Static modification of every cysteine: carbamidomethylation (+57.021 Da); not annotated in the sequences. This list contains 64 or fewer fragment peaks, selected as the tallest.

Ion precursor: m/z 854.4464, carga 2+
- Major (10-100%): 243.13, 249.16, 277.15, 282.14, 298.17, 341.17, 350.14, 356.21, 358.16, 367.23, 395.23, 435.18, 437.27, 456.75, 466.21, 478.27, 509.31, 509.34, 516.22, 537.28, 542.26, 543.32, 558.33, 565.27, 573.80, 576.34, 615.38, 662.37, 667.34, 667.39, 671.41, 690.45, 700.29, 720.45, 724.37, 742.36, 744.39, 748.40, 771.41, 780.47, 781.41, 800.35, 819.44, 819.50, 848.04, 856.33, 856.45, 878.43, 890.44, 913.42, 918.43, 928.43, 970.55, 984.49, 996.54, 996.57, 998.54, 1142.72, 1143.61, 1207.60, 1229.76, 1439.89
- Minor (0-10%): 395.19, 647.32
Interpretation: (pyro)-QWAPVFSELPLGPQR
Probability correct: 90%
Modifications: cyclisation to pyroglutamate on the N-terminus; Explained intensity: 20%; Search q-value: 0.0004; Order not fixed by the main ion series: Q1-P4, S7-E8, P10-R15
Peak annotations: b4 466.21 | a5 537.28 | b5 565.27 | y6 667.39 | y7 780.47 | b8 928.43 | y9 996.54 | y10 1143.61

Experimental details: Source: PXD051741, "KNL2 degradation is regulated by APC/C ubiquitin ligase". The sample material stems from Arabidopsis thaliana. Sample conditions: extract: IgG bead affinity purification, in-gel tryptic digest. The protease used was trypsin. Mass spectrometer: maXis.